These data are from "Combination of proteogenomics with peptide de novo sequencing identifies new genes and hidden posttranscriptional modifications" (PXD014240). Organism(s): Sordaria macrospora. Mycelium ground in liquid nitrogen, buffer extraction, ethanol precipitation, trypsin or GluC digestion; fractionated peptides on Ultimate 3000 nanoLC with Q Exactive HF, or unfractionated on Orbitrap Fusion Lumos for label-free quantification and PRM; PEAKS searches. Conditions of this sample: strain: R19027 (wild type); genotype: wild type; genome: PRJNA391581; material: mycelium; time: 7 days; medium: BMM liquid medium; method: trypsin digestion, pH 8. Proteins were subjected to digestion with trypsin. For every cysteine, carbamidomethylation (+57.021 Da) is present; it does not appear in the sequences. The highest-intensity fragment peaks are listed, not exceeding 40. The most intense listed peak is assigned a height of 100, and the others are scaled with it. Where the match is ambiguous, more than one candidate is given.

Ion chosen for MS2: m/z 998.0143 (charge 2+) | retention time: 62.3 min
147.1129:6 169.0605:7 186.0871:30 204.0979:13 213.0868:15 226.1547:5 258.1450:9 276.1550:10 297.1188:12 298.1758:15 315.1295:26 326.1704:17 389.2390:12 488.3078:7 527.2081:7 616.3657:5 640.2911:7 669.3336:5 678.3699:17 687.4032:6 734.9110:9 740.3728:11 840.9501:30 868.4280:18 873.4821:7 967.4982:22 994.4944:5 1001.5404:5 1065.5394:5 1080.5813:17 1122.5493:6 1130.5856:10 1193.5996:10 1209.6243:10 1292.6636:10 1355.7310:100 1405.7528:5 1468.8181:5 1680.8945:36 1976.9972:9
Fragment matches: {"y1+": 147.1129, "y2+": 276.1550, "y3+": 389.2390, "y4+": 488.3078, "y5+": 616.3657, "y6+": 687.4032, "y7+": 873.4821, "y8+": 1001.5404, "y9+": 1130.5856, "y11+": 1355.7310, "y11++": 678.3699, "y12+": 1468.8181, "y12++": 734.9110, "y14+": 1680.8945, "y14++": 840.9501, "b3+": 315.1295, "b5+": 527.2081, "b6+": 640.2911, "b10+": 1122.5493, "y2-H2O+": 258.1450, "b2-H2O+": 169.0605, "b3-H2O+": 297.1188, "internal-GQ": 186.0871, "internal-PD": 213.0868, "internal-PK": 226.1547, "internal-PDI": 326.1704, "internal-PKEQW": 669.3336, "internal-PKEQWA": 740.3728}
Top hit: [Acetyl]-SGQPDIPKEQWAQVIEK (0.99)
Mods: acetylation on the N-terminus
Calculated mass: 1994.0109 Da
Share of listed intensity explained: 75%
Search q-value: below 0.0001
Protein: alcohol dehydrogenase (SMACR_05994, A0A8S8ZUQ5)
Neutral mass: 1994.014 Da
Order not fixed by the main ion series: S1-Q3, P4-D5, P7-K8